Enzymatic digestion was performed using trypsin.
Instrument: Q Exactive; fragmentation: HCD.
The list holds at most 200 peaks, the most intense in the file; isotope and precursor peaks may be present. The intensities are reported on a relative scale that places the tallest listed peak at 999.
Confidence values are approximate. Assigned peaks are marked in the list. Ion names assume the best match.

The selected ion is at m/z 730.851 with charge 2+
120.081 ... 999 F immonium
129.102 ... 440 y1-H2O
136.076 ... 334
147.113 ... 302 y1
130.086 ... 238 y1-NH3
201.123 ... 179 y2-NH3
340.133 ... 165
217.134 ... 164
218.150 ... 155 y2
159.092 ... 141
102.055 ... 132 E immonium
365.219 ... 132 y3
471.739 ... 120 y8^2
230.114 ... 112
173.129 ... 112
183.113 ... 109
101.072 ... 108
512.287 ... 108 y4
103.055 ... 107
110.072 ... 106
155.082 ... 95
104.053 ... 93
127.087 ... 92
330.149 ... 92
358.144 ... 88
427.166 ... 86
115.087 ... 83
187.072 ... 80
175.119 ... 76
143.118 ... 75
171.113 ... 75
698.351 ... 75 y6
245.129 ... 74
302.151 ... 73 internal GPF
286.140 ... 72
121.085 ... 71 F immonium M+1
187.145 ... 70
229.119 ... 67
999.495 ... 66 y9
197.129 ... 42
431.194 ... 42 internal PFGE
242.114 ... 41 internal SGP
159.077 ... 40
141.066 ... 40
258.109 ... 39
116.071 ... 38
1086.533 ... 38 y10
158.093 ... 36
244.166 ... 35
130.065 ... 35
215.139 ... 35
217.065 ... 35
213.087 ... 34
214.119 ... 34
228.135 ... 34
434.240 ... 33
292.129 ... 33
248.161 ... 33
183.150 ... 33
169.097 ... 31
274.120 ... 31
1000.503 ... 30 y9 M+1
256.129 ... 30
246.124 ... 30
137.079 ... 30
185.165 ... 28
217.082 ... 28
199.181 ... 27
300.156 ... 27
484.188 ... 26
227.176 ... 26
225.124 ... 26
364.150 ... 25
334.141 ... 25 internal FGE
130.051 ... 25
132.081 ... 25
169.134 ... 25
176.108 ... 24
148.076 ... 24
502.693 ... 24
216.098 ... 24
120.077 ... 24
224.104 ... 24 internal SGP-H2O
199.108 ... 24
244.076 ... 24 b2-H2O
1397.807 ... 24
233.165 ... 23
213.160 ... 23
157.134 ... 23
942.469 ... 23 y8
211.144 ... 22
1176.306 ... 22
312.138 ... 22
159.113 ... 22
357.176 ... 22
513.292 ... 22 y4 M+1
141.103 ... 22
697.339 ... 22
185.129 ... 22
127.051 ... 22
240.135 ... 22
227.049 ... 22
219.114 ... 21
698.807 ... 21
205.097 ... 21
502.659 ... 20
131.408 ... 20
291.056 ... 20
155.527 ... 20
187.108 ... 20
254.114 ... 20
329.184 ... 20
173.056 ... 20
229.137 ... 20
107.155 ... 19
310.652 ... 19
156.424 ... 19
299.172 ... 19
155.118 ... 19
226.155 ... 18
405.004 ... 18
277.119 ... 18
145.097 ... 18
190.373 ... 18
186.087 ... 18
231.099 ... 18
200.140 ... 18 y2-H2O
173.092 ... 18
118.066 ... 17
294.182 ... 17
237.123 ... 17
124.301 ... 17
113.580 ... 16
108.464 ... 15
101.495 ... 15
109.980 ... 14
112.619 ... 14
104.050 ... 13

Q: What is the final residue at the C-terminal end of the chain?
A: Lysine, i.e. K.

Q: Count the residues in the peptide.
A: 13 residues.

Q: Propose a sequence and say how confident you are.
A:
* C(+57.02)TISGPFGEFFAK (0.99)

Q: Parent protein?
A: Na(+)-translocating NADH-quinone reductase subunit F (nqrF, Q75R59), residues 257 to 269.